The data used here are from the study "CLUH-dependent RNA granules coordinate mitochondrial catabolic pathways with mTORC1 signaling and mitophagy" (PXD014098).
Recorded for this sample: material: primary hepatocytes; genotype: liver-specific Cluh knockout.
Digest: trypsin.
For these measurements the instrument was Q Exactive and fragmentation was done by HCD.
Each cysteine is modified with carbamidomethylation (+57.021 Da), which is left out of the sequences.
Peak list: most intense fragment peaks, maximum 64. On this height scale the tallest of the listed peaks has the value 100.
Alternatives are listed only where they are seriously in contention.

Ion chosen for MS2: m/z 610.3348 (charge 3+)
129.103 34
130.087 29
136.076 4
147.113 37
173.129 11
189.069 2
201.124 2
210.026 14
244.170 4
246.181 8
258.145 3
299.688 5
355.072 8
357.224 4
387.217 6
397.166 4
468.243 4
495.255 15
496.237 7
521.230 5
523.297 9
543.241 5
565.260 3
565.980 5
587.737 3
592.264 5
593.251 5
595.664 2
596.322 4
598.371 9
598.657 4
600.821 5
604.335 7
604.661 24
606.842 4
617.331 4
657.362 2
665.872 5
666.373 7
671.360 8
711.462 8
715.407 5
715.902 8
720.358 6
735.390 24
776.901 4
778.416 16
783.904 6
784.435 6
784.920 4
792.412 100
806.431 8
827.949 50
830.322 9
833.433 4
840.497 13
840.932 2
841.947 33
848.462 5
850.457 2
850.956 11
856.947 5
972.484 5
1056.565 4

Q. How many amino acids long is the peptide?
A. 15 residues.

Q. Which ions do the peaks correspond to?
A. 792.412 b13(2+) | 147.113 y1 | 129.103 y1-H2O | 841.947 b14(2+) | 130.087 y1-NH3 | 604.661 p-NH3(3+) | 735.390 b12(2+) | 495.255 y8(2+) | 840.497 b7 | 173.129 a2 | 598.371 b5 | 671.360 b11(2+) | 246.181 y2 | 806.431 y13-NH3(2+) | 604.335 p-H2O(3+) | 387.217 y6(2+) | 783.904 b13-NH3(2+) | 299.688 b5(2+) | 972.484 y8-NH3 | 606.842 b10(2+) | 1056.565 b9 | 833.433 b14-NH3(2+) | 617.331 y5 | 357.224 b3 | 201.124 b2

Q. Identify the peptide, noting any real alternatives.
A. SLRLQLESEREQNVK [0.99]